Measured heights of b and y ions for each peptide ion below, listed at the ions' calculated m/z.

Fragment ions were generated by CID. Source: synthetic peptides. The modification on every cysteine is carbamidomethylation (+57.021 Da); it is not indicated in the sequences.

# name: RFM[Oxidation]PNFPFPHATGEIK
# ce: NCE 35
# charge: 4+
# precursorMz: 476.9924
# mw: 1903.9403
       m/z  abundance      label
   147.113          4         y1
   195.123          2      y3 2+
   226.110         57      b3 2+
   252.473          1      y7 3+
   260.197         34         y2
   274.158          3      y5 2+
   274.636          3      b4 2+
   304.177         14         b2
   309.676         60      y6 2+
   331.658        201      b5 2+
   333.847          1      y9 3+
   366.198        122     y10 3+
   378.206         28      y7 2+
   389.239          6         y3
   405.192        297      b6 2+
   415.221         42     y11 3+
   426.732         58      y8 2+
   429.875         10     b10 3+
   446.261         23         y4
   451.212        131         b3
   453.235         27     y12 3+
   453.554         27     b11 3+
   453.718         27      b7 2+
   487.236          8     b12 3+
   500.267         96      y9 2+
   506.243          5     b13 3+
   527.252          6      b8 2+
   534.598         20     y14 3+
   547.309          7         y5
   548.793        999     y10 2+
   549.258        999     b14 3+
   575.779         17      b9 2+
   583.620         11     y15 3+
   618.346         11         y6
   622.327        321     y11 2+
   644.308          6     b10 2+
   662.308         96         b5
   679.349         18     y12 2+
   679.827         18     b11 2+
   727.875         21     y13 2+
   730.351          2     b12 2+
   755.405          3         y7
   758.861          1     b13 2+
   801.393          1     y14 2+
   809.376         26         b6
   823.383          5     b14 2+
   852.457         23         y8
   906.429          1         b7
   999.526          1         y9
  1053.497          1         b8
  1150.550          1         b9
  1243.647          1        y11

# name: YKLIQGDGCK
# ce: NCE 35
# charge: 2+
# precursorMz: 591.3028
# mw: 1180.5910
       m/z  abundance      label
   268.610          1      y5 2+
   292.166        264         b2
   307.143         11         y2
   323.700          1      b5 2+
   332.640          1      y6 2+
   352.211          1      b6 2+
   364.165        241         y3
   389.182          4      y7 2+
   405.250        194         b3
   438.235          3      b8 2+
   445.724          3      y8 2+
   479.192         23         y4
   509.771        172      y9 2+
   518.250        171      b9 2+
   518.334        171         b4
   536.213        291         y5
   646.392        130         b5
   664.272        255         y6
   703.414         10         b6
   777.356        511         y7
   818.441        218         b7
   875.462          8         b8
   890.440        999         y8
  1018.535         13         y9
  1035.493         44         b9

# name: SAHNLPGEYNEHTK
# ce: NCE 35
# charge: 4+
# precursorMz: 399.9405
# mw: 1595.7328
       m/z  abundance      label
   124.584          1      y2 2+
   129.078          5      y3 3+
   147.113          4         y1
   148.571          1      b3 2+
   159.076          5         b2
   172.092          1      y4 3+
   193.113          4      y3 2+
   205.593          7      b4 2+
   210.106          1      y5 3+
   248.160        572         y2
   262.135        157      b5 2+
   264.461          3      y6 3+
   296.135          5         b3
   307.475          3      y7 3+
   310.661        142      b6 2+
   314.656          5      y5 2+
   339.172         30      b7 2+
   358.833        999      y9 3+
   385.219         17         y3
   410.178         52         b4
   434.542          2     y11 3+
   450.534          4     b12 3+
   460.709         36      y7 2+
   480.229         92     y12 3+
   484.216         10     b13 3+
   485.225         12      b9 2+
   489.220        390      y8 2+
   503.908         24     y13 3+
   514.262         15         y4
   523.262        258         b5
   537.746        712      y9 2+
   542.246          7     b10 2+
   594.288          7     y10 2+
   620.315          1         b6
   628.305         14         y5
   677.337          4         b7
   791.368          6         y6
   806.379          3         b8
   920.411          2         y7
   977.432          1         y8

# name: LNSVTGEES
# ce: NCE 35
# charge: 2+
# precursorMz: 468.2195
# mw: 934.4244
       m/z  abundance      label
   228.134        671         b2
   235.092        146         y2
   315.166        177         b3
   364.135         70         y3
   414.235        358         b4
   421.157        612         y4
   515.282        309         b5
   522.204        647         y5
   572.304         42         b6
   621.273        181         y6
   701.346        149         b7
   708.305        999         y7
   822.348        109         y8
   830.389        129         b8

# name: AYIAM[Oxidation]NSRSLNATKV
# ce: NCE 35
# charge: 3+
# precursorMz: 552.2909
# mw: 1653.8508
       m/z  abundance      label
   174.118          1      y3 2+
   235.108        186         b2
   246.181          7         y2
   266.658          3      y5 2+
   323.200          3      y6 2+
   347.229         10         y3
   348.192         75         b3
   366.716          3      y7 2+
   418.266         19         y4
   419.229         32         b4
   444.767         44      y8 2+
   462.224         43      b8 2+
   488.283         54      y9 2+
   505.740         19      b9 2+
   532.309        105         y5
   545.304         33     y10 2+
   562.282         21     b10 2+
   566.264         14         b5
   618.822        108     y11 2+
   619.303        117     b11 2+
   645.393         51         y6
   654.340        617     y12 2+
   654.822        532     b12 2+
   680.307         22         b6
   705.346         39     b13 2+
   710.882        999     y13 2+
   732.425         43         y7
   767.339          6         b7
   769.393         58     b14 2+
   792.414         48     y14 2+
   888.526          2         y8
   923.440          2         b8
   975.558          2         y9
  1010.472          5         b9
  1089.601          1        y10
  1123.556          3        b10
  1308.636          1        b12
  1409.684          2        b13

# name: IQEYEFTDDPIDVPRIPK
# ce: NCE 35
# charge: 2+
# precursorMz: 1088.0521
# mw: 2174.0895
       m/z  abundance      label
   357.250          5         y3
   371.193         17         b3
   513.351         14         y4
   534.256         24         b4
   610.404        269         y5
   663.298         43         b5
   683.372          6     y12 2+
   709.472        560         y6
   756.906          7     y13 2+
   810.367         55         b6
   821.428          9     y14 2+
   824.499         71         y7
   909.931          3     b15 2+
   911.415         24         b7
   937.583         12         y8
   966.473          6     b16 2+
   967.481         29     y16 2+
  1014.999         10     b17 2+
  1026.442         92         b8
  1031.510         15     y17 2+
  1034.636        999         y9
  1141.468        222         b9
  1149.663        220        y10
  1238.521          9        b10
  1264.690         55        y11
  1351.605         28        b11
  1365.737         94        y12
  1466.632        151        b12
  1512.806         81        y13
  1565.701         55        b13
  1641.848         26        y14
  1662.753          4        b14
  1804.912         12        y15
  1818.854         12        b15
  1931.938         57        b16
  1933.954         36        y16

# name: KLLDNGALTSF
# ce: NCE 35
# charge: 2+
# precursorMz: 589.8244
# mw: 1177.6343
       m/z  abundance      label
   166.086         13         y1
   242.186         18         b2
   253.118        579         y2
   292.674          1      b5 2+
   354.166        276         y3
   355.270        118         b3
   413.245         15      b8 2+
   463.769         93      b9 2+
   467.250        155         y4
   470.297        106         b4
   507.285        198     b10 2+
   538.287         14         y5
   584.340          8         b5
   595.309          1         y6
   641.362         23         b6
   709.352         84         y7
   712.399        233         b7
   824.378        109         y8
   825.483        789         b8
   926.531        999         b9
   937.463         45         y9
  1013.563        436        b10
  1050.547          1        y10

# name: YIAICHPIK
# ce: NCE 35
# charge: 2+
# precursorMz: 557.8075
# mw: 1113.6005
       m/z  abundance      label
   247.658          3      y4 2+
   260.197          5         y2
   277.155        218         b2
   327.673          6      y5 2+
   348.192        133         b3
   357.250         77         y3
   384.215          7      y6 2+
   419.734        373      y7 2+
   428.213          7      b7 2+
   461.276         35         b4
   476.276         67      y8 2+
   494.309         41         y4
   621.307         11         b5
   654.339        254         y5
   758.365         87         b6
   767.423        197         y6
   838.460        999         y7
   855.418          4         b7
   951.544          9         y8
   968.502         54         b8

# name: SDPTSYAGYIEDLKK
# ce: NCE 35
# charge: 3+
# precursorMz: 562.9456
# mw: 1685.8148
       m/z  abundance      label
   203.066        110         b2
   252.163          1      y4 2+
   275.208          1         y2
   300.119          2         b3
   373.226          3      y6 2+
   388.292          3         y3
   401.167          3         b4
   488.199         11         b5
   503.319          4         y4
   518.787          8      y9 2+
   600.319         21     y10 2+
   632.361          3         y5
   643.835         29     y11 2+
   651.262          2         b6
   694.359         49     y12 2+
   722.299         33         b7
   742.885        999     y13 2+
   745.445          9         y6
   770.862          3     b14 2+
   779.321          8         b8
   800.399          7     y14 2+
   908.509          1         y7
   942.384          1         b9
   965.530          2         y8
  1036.567          1         y9
  1199.631          1        y10
  1412.622          1        b13

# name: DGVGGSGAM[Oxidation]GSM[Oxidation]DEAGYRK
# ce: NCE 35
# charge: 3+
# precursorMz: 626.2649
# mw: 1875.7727
       m/z  abundance      label
   262.153          1      y4 2+
   272.124         37         b3
   297.672          1      y5 2+
   303.214          1         y2
   329.146         13         b4
   362.193          1      y6 2+
   386.167          4         b5
   419.706          1      y7 2+
   466.277          1         y3
   473.199          6         b6
   493.224          1      y8 2+
   523.299          2         y4
   530.221         17         b7
   536.740          4      y9 2+
   565.251         11     y10 2+
   594.336          4         y5
   601.258          3         b8
   638.768         12     y11 2+
   674.287         14     y12 2+
   702.798         81     y13 2+
   723.378          3         y6
   746.314         57     y14 2+
   748.293          3         b9
   774.825        166     y15 2+
   803.335        999     y16 2+
   805.315         18        b10
   838.405          1         y7
   852.869         13     y17 2+
   865.841          1     b18 2+
   881.380          1     y18 2+
   892.346          1        b11
   985.441          1         y8
  1129.494          1        y10
  1154.409          1        b13
  1283.451          1        b14
  1411.510          1        b16